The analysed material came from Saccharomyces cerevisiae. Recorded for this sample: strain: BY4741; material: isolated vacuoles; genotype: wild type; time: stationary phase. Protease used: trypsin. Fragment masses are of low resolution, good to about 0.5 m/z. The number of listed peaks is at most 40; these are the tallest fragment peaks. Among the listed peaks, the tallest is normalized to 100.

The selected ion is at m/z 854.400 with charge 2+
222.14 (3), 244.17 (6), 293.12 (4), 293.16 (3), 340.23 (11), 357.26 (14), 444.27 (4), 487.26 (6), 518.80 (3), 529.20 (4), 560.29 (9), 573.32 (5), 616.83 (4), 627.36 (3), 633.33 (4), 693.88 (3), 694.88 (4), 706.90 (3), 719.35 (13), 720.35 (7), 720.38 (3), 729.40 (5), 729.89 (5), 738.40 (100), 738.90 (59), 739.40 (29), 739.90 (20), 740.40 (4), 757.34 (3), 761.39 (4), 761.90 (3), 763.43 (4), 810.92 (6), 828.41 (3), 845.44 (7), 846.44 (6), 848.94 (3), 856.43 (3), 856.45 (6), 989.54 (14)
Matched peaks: 244.17 y3 | 357.26 y4 | 989.54 y9 | 633.33 y11++ | 738.40 y13++ | 719.35 b6 | 340.23 y4-NH3 | 845.44 precursor-H2O++ | 720.35 b6 13C
Top hit: TMPIEM[Oxidation]PDKYELGPA (75%)